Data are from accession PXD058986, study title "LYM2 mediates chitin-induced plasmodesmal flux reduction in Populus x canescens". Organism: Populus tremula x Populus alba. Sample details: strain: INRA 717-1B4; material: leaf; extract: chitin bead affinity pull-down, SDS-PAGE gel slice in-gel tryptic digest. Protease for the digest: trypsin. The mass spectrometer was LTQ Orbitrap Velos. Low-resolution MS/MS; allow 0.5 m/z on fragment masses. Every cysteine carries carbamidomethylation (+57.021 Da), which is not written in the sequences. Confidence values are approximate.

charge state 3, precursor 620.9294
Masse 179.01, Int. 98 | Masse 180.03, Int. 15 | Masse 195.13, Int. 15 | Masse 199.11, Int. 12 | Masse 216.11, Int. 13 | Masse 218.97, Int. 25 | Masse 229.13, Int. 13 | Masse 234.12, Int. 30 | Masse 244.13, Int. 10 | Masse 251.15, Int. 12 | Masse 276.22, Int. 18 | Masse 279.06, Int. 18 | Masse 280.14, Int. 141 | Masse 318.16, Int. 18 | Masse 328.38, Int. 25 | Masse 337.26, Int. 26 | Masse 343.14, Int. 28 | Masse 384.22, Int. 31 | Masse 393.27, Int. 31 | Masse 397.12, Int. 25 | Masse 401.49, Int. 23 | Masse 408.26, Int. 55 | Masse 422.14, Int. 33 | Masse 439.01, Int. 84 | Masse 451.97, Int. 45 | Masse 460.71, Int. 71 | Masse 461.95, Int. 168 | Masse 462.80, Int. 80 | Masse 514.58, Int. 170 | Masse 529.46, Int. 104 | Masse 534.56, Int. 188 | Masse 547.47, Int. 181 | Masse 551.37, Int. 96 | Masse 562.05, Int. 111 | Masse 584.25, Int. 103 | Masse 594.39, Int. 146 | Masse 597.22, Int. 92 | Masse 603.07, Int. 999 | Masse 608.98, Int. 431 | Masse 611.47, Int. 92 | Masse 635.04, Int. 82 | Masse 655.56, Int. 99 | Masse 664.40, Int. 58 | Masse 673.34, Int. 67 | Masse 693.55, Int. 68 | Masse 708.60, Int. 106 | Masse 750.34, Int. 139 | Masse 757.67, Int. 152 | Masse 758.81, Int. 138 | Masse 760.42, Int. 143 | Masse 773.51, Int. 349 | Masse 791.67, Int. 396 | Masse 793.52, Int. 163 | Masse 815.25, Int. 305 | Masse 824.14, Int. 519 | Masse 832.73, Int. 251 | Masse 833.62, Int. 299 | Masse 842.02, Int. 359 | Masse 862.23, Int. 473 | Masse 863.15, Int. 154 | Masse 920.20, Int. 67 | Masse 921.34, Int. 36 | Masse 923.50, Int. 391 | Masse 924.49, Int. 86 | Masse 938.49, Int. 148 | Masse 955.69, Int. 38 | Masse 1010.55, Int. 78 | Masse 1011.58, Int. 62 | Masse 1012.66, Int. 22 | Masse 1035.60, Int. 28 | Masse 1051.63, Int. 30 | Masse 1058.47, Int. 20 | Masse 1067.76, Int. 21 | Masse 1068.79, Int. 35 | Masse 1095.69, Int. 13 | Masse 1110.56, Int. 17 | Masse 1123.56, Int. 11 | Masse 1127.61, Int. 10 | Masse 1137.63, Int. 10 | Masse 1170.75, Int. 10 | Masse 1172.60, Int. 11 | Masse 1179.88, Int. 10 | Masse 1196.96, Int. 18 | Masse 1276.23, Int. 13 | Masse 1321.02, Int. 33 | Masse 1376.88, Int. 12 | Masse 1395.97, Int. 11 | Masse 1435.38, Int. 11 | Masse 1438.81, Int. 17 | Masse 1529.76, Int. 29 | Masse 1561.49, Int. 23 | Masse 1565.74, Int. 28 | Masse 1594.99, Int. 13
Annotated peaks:
179.01,y1 +C
280.14,y2 +T
393.27,y3 +L
750.34,y6 +ENN
938.49,y8 +ST
439.01,b3 +DYC
824.14,b7
923.50,b8 +V
1010.55,b9 +S
791.67,b14(2+)
842.02,b15(2+) +T
1565.74,y14-NH3
547.47,b10-H2O(2+)
924.49,b8 M+1
1011.58,b9 M+1
Possible identities:
  DYCSQLGVSTENNLTC | 0.99
PTMs: only the fixed ones | Chemical formula: C74H117N21O31S2 | Bonds covered: 8 of 15 | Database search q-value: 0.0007